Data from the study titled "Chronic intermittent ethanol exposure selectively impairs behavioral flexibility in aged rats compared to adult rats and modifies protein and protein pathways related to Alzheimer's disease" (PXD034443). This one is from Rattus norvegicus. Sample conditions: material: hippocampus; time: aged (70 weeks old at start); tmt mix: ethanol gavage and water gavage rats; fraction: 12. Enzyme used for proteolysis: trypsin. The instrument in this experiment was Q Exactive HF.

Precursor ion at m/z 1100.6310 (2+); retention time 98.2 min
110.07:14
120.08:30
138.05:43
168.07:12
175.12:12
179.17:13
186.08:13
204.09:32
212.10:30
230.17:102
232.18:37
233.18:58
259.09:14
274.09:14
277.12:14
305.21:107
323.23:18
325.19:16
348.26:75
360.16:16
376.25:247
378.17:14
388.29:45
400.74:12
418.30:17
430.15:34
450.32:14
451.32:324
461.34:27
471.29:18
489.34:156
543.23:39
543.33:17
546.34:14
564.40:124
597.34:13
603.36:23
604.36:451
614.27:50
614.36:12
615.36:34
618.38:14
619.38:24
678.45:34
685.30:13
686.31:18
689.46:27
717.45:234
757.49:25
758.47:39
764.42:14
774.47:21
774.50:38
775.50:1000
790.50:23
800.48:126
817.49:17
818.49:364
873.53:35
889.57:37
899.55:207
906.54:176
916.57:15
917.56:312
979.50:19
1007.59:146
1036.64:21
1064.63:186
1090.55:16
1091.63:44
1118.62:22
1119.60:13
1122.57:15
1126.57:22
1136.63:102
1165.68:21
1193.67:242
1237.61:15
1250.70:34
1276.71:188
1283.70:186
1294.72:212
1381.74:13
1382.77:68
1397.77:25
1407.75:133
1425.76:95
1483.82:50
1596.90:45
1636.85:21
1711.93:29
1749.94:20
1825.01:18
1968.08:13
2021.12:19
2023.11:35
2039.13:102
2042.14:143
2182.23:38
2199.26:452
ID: [TMTpro]-AIDLTVFETMPNLK[TMTpro]
Conf.: secure, 99%
Molecular formula: C88[13C]14H168N18[15N]4O28S; Calculated monoisotopic mass: 2199.2470 Da; Error: +0.2 ppm; From protein: Leucine-rich repeat transmembrane neuronal protein 2 (Lrrtm2, D4A7P2); Residues: 267-280; Species: Rattus norvegicus
Annotated peaks: 120.08 imm F | 212.10 int(PN) | 277.12 int(FE) | 305.21 cleaved tag | 325.19 int(PNL) | 348.26 a1 | 360.16 int(FET-H2O) | 376.25 b1 | 378.17 int(FET) | 451.32 y1 | 461.34 a2 | 489.34 b2 | 564.40 y2 | 604.36 b3 | 678.45 y3 | 689.46 a4 | 717.45 b4 | 757.49 y4-H2O | 758.47 y4-NH3 | 775.50 y4 | 790.50 a5 | 800.48 b5-H2O | 818.49 b5 | 889.57 a6 | 899.55 b6-H2O | 906.54 y5 | 917.56 b6 | 1007.59 y6 | 1036.64 a7 | 1064.63 b7 | 1091.63 precursor-H2O^2+ | 1118.62 y7-H2O | 1119.60 y7-NH3 | 1136.63 y7 | 1165.68 a8 | 1193.67 b8 | 1276.71 b9-H2O | 1283.70 y8 | 1294.72 b9 | 1382.77 y9 | 1397.77 a10 | 1407.75 b10-H2O | 1425.76 b10 | 1483.82 y10 | 1596.90 y11 | 1636.85 b12 | 1711.93 y12 | 1749.94 b13 | 1825.01 y13